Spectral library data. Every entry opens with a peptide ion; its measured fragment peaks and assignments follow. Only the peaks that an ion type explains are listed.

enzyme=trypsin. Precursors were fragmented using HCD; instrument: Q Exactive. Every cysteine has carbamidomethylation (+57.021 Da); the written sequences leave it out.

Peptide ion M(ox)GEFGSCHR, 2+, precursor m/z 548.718
110.071; 100 [immonium H]
120.081; 20 [immonium F]
141.066; 13 [b2-CH4SO]
158.092; 14 [y1-NH3]
175.118; 66 [y1]
177.069; 10 [a2]
205.064; 42 [b2]
270.109; 23 [b3-CH4SO]
312.177; 9 [y2]
334.106; 29 [b3]
516.720; 11 [parent-CH4SO++]
559.240; 13 [y4]
616.261; 59 [y5]
763.329; 59 [y6]
892.377; 9 [y7]
949.393; 15 [y8]
Chance of being right: 0.99

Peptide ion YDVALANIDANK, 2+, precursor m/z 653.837
129.102; 15 [y1-H2O]
136.075; 100 [immonium Y]
143.118; 5 [VA-CO internal]
147.113; 7 [y1]
157.133; 8 [AL-CO internal]
171.112; 9 [VA internal]
185.127; 12 [AL internal]
186.087; 8 [AN internal]
187.108; 5 [DV-CO internal]
200.139; 4 [NI-CO internal]
215.102; 6 [DV internal]
228.134; 6 [NI internal]
244.128; 6 [y2-NH3]
251.102; 28 [a2]
261.156; 18 [y2]
279.097; 77 [b2]
284.196; 4 [VAL internal]
286.139; 13 [DVA internal]
299.172; 10 [LAN internal]
332.194; 19 [y3]
343.162; 5 [NID internal]
370.208; 6 [ALAN internal]
414.197; 6 [ANID internal]
447.217; 22 [y4]
449.201; 7 [b4]
560.301; 9 [y5]
674.347; 17 [y6]
745.382; 42 [y7]
858.467; 26 [y8]
929.504; 26 [y9]
1028.563; 8 [y10]
1143.584; 5 [y11]
Chance of being right: 0.99